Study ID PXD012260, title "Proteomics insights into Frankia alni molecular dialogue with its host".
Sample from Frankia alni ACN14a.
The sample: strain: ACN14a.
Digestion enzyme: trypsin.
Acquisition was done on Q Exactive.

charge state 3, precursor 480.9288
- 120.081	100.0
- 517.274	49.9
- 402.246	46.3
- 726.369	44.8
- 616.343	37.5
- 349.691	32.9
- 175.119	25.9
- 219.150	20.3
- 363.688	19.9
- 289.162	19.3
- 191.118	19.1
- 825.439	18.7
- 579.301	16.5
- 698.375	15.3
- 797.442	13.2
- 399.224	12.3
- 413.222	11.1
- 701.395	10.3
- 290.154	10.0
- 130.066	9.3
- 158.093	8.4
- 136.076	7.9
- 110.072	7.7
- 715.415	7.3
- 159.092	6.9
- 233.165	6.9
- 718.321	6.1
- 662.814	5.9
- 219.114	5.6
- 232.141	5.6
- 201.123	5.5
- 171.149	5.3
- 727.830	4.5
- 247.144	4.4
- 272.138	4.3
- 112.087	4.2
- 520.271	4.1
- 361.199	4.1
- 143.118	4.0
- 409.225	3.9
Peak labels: [(120.081, "Imm-F"), (517.274, "y5"), (402.246, "y4"), (726.369, "b6"), (616.343, "y6"), (175.119, "y1"), (219.150, "internal FV-CO"), (363.688, "b6++"), (289.162, "y3"), (825.439, "b7"), (579.301, "b5"), (698.375, "a6"), (797.442, "a7"), (413.222, "b7++"), (290.154, "b5++"), (158.093, "y1-NH3"), (110.072, "Imm-H"), (715.415, "y7"), (232.141, "y2"), (247.144, "internal FV"), (272.138, "y3-NH3"), (112.087, "Imm-R-NH3"), (520.271, "b9++")]
Matches:
- HRDLGFVVDLGGR: very strong, 99%
Molecular formula: C63H101N21O18
Precursor mass error: +0.8 ppm
Explained intensity: 77%
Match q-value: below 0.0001
Source protein: FAD-dependent dehydrogenase putative signal peptide (FRAAL4295, Q0RHT6)
Position in protein: 374-386
Neutral mass: 1439.765 Da
Stretches of unproven order: H1-G5